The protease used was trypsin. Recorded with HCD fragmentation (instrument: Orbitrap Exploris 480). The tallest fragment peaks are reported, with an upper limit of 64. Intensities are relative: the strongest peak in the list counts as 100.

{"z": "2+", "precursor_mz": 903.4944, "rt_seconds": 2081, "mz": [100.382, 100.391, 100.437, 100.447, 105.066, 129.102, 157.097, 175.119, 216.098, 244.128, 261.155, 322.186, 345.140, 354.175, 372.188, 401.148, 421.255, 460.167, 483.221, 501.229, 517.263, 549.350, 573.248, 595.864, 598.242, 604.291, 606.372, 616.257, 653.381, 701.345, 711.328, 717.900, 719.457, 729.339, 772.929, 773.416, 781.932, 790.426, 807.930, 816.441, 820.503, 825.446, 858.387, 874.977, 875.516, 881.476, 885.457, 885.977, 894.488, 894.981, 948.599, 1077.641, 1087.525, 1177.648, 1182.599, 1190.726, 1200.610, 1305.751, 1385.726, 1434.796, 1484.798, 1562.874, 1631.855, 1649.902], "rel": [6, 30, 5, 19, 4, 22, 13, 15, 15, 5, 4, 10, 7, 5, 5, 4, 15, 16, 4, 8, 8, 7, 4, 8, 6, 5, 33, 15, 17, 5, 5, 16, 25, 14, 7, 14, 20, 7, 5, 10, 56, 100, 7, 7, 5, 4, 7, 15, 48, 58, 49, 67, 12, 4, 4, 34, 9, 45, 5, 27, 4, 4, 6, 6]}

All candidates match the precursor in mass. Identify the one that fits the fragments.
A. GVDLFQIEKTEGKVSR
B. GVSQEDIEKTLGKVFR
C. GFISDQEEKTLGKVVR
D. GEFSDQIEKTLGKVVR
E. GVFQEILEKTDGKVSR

B, peptide GVSQEDIEKTLGKVFR. Matched ions (b and y): 9 for A, 32 for B, 4 for C, 4 for D and 8 for E.

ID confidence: 99%
Fragment assignments: 825.446 y14^2 | 1077.641 y9 | 894.981 p-17^2 | 820.503 y7 | 948.599 y8 | 894.488 p-18^2 | 1305.751 y11 | 1190.726 y10 | 606.372 y5 | 1434.796 y12 | 719.457 y6 | 129.102 a2 | 781.932 y13^2 | 653.381 y11^2 | 460.167 internal SQED | 717.900 y12^2 | 175.119 y1 | 616.257 b6 | 421.255 y3 | 216.098 internal SQ | 773.416 y13-17^2 | 729.339 b7 | 157.097 b2 | 1087.525 b10 | 322.186 y2 | 816.441 b15^2 | 1200.610 b11 | 501.229 b5 | 595.864 y10^2 | 874.977 y15^2 | 345.140 internal SQE | 772.929 y13-18^2 | 858.387 b8 | 549.350 y4 | 1649.902 y14 | 1631.855 b15 | 598.242 b6-18 | 701.345 a7 | 1385.726 b13 | 244.128 b3 | 354.175 b4-18 | 711.328 b7-18 | 807.930 b15-17^2 | 372.188 b4 | 1182.599 b11-18 | 1484.798 b14 | 483.221 b5-18